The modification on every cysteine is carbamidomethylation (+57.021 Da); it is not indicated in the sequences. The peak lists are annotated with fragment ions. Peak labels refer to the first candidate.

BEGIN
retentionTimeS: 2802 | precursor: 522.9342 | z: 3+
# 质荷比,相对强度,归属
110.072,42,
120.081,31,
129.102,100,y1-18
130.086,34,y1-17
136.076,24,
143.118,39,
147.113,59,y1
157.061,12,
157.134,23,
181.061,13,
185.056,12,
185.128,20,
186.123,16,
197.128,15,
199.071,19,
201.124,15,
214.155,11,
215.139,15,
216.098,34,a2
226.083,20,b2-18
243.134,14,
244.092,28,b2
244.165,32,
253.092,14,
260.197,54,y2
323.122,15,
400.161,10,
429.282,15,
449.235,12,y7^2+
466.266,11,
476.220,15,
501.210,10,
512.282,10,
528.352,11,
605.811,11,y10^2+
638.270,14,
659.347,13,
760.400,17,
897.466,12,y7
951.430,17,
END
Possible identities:
  NELALETLLKEIK + an iron(III) ion in place of three protons (+52.911 Da) (site open), probability 0.40

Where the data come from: Sampled organism(s): Dreissena polymorpha. Digest: trypsin. Instrument | Q Exactive HF.